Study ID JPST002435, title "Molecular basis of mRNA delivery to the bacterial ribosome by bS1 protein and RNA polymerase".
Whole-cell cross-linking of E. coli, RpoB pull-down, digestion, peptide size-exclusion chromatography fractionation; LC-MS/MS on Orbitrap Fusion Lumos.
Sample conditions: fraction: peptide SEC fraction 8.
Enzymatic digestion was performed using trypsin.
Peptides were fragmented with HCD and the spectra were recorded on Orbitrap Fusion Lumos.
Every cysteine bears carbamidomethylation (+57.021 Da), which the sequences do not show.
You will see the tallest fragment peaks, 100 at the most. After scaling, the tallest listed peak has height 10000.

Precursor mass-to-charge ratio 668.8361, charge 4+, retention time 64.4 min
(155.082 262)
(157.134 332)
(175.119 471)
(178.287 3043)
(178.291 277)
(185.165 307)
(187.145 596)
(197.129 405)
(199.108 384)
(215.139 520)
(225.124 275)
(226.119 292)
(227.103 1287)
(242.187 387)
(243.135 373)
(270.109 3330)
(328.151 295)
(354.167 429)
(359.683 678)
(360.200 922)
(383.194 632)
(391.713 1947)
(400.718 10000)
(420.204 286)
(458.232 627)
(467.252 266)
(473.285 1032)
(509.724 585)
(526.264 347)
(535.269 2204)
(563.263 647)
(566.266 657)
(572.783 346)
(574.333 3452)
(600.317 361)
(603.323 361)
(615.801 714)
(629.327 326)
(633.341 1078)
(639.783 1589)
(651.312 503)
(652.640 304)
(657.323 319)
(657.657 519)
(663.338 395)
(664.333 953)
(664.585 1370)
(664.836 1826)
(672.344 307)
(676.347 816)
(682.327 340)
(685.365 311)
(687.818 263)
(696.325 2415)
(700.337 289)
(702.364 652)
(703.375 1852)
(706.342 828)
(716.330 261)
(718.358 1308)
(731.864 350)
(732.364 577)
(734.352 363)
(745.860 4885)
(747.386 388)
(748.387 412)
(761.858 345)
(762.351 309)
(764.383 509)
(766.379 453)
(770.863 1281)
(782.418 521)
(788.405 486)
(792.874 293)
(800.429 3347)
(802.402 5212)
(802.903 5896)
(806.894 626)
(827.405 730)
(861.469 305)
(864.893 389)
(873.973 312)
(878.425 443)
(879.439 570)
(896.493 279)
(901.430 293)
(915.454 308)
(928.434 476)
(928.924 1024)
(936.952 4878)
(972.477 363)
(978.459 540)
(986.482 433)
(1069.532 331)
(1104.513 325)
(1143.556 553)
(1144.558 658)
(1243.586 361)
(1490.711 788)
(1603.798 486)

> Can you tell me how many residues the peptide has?
23 residues in total.

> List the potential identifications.
YPHEGWEHIEIVLPGDPETLNAR - very strong

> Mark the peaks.
155.082 = int(PG), 175.119 = y1+, 187.145 = int(TL-CO), 197.129 = int(TL-H2O), 199.108 = int(PE-CO), 215.139 = int(TL), 225.124 = int(IE-H2O), 227.103 = int(PE), 243.135 = int(IE), 270.109 = int(PGD), 328.151 = int(PET), 360.200 = y3+, 383.194 = int(LPGD), 391.713 = y7-H2O++, 400.718 = y7++, 458.232 = y8++, 473.285 = y4+, 526.264 = y10-H2O++, 535.269 = y10++, 574.333 = y5+, 639.783 = b10++, 657.323 = b17+++, 657.657 = b17+++ isotope, 664.333 = precursor-H2O++++, 664.585 = precursor-NH3++++, 664.836 = precursor-NH3++++ isotope, 685.365 = y6-H2O+, 696.325 = b11++, 700.337 = b18+++, 703.375 = y6+, 745.860 = b12++, 782.418 = y7-H2O+, 800.429 = y7+, 802.402 = b13++, 802.903 = b13++ isotope, 879.439 = b15++, 915.454 = y8+, 936.952 = b16++, 972.477 = y9+, 1069.532 = y10+, 1490.711 = b12+, 1603.798 = b13+

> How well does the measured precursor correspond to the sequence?
The calculated m/z comes out at 668.8330, for an error of +4.6 ppm.